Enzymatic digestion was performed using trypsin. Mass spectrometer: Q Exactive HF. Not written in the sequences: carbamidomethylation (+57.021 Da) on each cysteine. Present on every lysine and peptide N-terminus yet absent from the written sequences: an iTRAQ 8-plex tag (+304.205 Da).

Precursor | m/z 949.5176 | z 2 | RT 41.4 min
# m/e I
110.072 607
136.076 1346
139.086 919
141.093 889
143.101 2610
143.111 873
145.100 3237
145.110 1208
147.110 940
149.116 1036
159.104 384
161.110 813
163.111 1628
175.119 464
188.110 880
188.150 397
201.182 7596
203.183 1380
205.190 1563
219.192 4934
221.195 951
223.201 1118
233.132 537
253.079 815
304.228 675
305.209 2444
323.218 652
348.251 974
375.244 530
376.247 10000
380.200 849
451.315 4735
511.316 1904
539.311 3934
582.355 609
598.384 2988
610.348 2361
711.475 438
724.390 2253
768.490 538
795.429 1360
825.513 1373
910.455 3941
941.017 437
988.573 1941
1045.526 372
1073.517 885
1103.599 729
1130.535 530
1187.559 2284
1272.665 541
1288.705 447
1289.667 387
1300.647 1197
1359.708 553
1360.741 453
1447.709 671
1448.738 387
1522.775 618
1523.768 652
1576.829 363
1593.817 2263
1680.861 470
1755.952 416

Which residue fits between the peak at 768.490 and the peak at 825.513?
Here the gap is 57.023, a match for glycine (G) with its residue mass of 57.021.

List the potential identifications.
AYANADYGGIFK
Match probability: 0.99

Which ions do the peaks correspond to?
y(1) +K 451.315; y(2) +F 598.384; y(3) +I 711.475; y(4) +G 768.490; y(5) +G 825.513; y(6) +Y 988.573; y(7) +D 1103.599; y(10) +ANA 1359.708; y(11) +Y 1522.775; b(1) +A 376.247; b(2) +Y 539.311; b(3) +A 610.348; b(4) +N 724.390; b(5) +A 795.429; b(6) +D 910.455; b(7) +Y 1073.517; b(8) +G 1130.535; b(9) +G 1187.559; b(10) +I 1300.647; b(11) +F 1447.709; a(1) 348.251; a(2) 511.316; a(3) 582.355; a(7) 1045.526; Y immonium 136.076; cleaved tag 305.209; y(11) 13C 1523.768